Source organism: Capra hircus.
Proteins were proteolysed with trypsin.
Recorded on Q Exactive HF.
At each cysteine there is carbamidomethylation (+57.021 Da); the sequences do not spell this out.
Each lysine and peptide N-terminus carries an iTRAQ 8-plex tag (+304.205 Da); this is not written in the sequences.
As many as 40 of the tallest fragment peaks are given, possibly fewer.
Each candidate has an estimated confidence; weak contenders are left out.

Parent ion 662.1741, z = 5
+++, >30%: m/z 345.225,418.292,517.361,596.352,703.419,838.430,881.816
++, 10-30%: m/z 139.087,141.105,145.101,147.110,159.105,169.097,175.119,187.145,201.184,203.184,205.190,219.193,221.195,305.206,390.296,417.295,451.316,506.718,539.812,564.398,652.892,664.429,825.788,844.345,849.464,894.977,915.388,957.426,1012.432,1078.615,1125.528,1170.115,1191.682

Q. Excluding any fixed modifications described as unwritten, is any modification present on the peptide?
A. Modifications to report: none.

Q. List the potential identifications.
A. IVFPAAEDREQDLITIIGKEDAVR
Chance of being right: 0.99

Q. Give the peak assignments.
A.
- b1, 418.29
- b2, 517.36
- y8^2, 596.35
- y10^2, 703.42
- y3, 345.23
- b12^2, 838.43
- y21^3, 881.82
- b3, 664.43
- y1, 175.12
- y7^2, 539.81
- y20^3, 849.46
- b13^2, 894.98
- internal PA, 169.10
- y9^2, 652.89
- y8, 1191.68
- y7, 1078.62
- y19^3, 825.79
- a1, 390.30